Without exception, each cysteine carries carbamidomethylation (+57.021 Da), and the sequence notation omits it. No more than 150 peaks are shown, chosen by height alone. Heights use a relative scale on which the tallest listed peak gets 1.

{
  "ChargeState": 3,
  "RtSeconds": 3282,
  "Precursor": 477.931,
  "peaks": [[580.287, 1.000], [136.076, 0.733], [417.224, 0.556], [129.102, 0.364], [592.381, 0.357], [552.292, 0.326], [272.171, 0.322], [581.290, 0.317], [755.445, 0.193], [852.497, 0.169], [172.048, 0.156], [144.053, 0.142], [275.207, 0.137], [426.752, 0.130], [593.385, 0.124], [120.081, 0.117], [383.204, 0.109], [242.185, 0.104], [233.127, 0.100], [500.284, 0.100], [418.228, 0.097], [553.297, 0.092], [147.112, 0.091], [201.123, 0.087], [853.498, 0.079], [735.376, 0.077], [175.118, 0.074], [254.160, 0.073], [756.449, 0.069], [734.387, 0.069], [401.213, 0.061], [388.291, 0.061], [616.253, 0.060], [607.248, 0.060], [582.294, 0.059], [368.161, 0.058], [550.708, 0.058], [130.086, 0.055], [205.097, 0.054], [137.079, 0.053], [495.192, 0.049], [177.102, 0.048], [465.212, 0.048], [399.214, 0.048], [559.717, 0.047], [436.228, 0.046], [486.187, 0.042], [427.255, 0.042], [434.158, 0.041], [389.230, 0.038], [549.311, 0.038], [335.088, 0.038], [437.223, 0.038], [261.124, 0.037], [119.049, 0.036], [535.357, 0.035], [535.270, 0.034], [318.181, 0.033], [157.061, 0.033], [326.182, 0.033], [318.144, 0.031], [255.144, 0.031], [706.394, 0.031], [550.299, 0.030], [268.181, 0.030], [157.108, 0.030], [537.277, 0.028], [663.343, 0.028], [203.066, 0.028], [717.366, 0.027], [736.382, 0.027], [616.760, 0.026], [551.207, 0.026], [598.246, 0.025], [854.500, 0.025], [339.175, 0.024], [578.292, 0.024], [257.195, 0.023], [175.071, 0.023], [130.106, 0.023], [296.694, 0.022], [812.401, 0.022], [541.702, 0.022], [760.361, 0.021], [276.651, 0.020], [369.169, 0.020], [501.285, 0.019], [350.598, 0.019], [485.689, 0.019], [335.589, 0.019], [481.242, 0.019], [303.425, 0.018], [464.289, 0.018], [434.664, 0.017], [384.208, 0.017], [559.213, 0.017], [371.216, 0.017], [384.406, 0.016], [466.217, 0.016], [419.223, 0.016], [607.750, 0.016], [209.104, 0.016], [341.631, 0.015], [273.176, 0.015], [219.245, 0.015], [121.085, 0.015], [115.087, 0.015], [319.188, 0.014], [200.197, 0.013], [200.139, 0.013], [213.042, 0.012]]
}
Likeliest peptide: RPYYPYGFLKK
ID confidence: 99%
Close rivals: none in contention
Modified residues: none; Formula: C72H102N16O15; Monoisotopic mass: 1430.7711 Da; Matched intensity: 70%; Bond coverage: 9 of 10; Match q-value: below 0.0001; Order not shown by the fragments: R1-P2
Identified fragments: 120.08 -> imm. F, 121.09 -> imm. F 13C, 129.10 -> y(1)-H2O, 130.09 -> y(1)-NH3, 130.11 -> y(1)-H2O 13C, 136.08 -> imm. Y, 137.08 -> imm. Y 13C, 147.11 -> y(1), 177.10 -> GF-CO internal, 205.10 -> GF internal, 233.13 -> PY-CO internal, 242.19 -> LK internal, 254.16 -> b(2), 257.20 -> y(2)-H2O, 261.12 -> PY internal, 268.18 -> y(4) 2+, 275.21 -> y(2), 296.69 -> y(5) 2+, 318.14 -> PYG internal, 318.18 -> GFL internal, 319.19 -> GFL internal 13C, 339.18 -> b(5) 2+, 368.16 -> YGF internal, 388.29 -> y(3), 389.23 -> a(3), 399.21 -> b(3)-H2O, 417.22 -> b(3), 418.23 -> b(3) 13C, 426.75 -> y(7) 2+, 427.26 -> y(7) 2+ 13C, 465.21 -> PYGF internal, 466.22 -> PYGF internal 13C, 481.24 -> YGFL internal, 535.36 -> y(4), 552.29 -> a(4), 553.30 -> a(4) 13C, 580.29 -> b(4), 581.29 -> b(4) 13C, 582.29 -> b(4) 13C2, 592.38 -> y(5), 593.39 -> y(5) 13C, 706.39 -> PYGFLK internal, 755.45 -> y(6), 756.45 -> y(6) 13C, 852.50 -> y(7), 853.50 -> y(7) 13C, 854.50 -> y(7) 13C2
Probably co-isolated: AHNILM[Oxidation]PTFSQR/3 at m/z 477.58, with 175.12 -> y(1), 209.10 -> b(2), 436.23 -> b(4), 537.28 -> y(4), 549.31 -> b(5), 735.38 -> y(6)

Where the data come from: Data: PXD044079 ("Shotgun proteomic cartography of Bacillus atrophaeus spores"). The sample was prepared from Bacillus atrophaeus ATCC 9372. Experimental condition: strain: ATCC 9372; material: spores; extract: SDS-PAGE single band, trypsin digest. The proteins underwent trypsin digestion. The experiment used Q Exactive HF as its mass spectrometer.